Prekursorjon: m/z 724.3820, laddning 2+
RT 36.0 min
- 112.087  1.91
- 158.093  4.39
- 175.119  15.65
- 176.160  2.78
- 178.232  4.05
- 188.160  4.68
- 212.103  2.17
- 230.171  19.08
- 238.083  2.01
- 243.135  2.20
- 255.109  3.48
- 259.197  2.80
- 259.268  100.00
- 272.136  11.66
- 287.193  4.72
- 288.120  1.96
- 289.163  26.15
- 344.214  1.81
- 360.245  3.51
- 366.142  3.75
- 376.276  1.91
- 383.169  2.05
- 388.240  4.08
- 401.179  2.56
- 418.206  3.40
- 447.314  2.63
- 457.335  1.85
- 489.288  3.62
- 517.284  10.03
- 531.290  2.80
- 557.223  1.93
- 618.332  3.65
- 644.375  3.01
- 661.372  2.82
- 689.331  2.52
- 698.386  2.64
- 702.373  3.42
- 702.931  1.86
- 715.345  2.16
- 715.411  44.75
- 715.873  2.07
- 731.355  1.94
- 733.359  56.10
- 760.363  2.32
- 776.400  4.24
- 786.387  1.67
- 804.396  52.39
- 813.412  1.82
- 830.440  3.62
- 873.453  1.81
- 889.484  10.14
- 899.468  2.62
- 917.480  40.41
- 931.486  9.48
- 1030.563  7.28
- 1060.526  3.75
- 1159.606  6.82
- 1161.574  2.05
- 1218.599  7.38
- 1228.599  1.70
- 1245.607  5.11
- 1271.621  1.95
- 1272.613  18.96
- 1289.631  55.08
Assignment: [TMT6plex]-GTETDALIENR
Probability correct: 99%
Elemental formula: C57[13C]4H103N16[15N]O23; Theoretical neutral mass: 1446.7517 Da; Mass error: -1.6 ppm; Matched intensity: 61%; Backbone bonds with an ion: 10 of 10; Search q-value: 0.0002; Taxon: Bacillus subtilis; Residues the ladder does not order: none
Fragment assignments: 175.119 -> y1, 289.163 -> y2, 418.206 -> y3, 531.290 -> y4, 644.375 -> y5, 715.411 -> y6, 830.440 -> y7, 931.486 -> y8, 1060.526 -> y9, 1161.574 -> y10, 287.193 -> b1, 388.240 -> b2, 517.284 -> b3, 618.332 -> b4, 733.359 -> b5, 804.396 -> b6, 917.480 -> b7, 1030.563 -> b8, 1159.606 -> b9, 158.093 -> y1-NH3, 272.136 -> y2-NH3, 401.179 -> y3-NH3, 698.386 -> y6-NH3, 813.412 -> y7-NH3, 715.345 -> b5-H2O, 786.387 -> b6-H2O, 899.468 -> b7-H2O, 259.197 -> a1, 360.245 -> a2, 489.288 -> a3, 776.400 -> a6, 889.484 -> a7, 715.873 -> precursor-NH3^2+, 243.135 -> int(IE), 288.120 -> int(TDA), 112.087 -> imm. R-NH3, 230.171 -> intact tag

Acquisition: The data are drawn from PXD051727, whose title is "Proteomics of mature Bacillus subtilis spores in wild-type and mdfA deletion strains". Taxon: Bacillus subtilis PY79. Sample details: strain: PY79; material: mature spores; extract: high pH reversed-phase peptide fraction; fraction: 1. The proteins were cleaved with trypsin. Run on Orbitrap Fusion.